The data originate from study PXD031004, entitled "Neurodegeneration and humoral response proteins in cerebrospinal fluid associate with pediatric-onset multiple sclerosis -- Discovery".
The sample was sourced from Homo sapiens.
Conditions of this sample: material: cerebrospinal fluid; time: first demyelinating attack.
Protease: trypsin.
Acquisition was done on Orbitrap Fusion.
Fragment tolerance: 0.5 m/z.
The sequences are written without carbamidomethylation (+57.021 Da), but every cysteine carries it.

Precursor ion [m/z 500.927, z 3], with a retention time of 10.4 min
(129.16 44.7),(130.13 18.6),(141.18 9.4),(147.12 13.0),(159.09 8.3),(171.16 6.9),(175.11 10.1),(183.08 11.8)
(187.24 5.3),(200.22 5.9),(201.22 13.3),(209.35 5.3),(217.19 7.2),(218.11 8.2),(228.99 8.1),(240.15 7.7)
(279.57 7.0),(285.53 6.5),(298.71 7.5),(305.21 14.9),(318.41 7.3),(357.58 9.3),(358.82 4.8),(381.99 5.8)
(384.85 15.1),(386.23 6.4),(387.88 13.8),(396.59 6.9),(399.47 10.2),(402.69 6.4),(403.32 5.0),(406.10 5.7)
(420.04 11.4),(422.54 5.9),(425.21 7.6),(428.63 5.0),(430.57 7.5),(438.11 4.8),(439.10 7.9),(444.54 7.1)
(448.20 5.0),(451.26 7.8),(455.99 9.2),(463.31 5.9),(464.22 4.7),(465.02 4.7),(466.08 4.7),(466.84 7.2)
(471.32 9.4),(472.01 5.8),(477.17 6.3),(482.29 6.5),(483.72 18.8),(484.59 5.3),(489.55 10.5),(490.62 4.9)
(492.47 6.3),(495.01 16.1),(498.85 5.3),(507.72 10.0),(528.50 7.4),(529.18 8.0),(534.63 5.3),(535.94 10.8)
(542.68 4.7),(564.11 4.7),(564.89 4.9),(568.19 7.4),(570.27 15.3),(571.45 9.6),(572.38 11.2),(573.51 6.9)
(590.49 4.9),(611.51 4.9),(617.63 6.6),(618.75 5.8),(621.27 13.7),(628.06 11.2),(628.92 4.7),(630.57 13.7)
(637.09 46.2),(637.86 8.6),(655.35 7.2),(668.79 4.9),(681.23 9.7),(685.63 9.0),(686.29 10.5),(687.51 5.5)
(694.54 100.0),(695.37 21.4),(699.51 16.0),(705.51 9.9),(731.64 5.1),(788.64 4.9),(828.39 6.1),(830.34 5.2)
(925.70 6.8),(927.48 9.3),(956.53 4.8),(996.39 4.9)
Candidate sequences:
  AEALGDELEAQARK 0.45
  KAEALGDELEAQAR 0.15
  something else 0.40
The evidence is split between these peptides.
Ions assigned (first sequence): 129.16 y_1-H2O; 147.12 y_1; 183.08 b_2-H2O; 201.22 b_2; 455.99 b_9-H2O^2; 495.01 parent-H2O^3; 686.29 b_7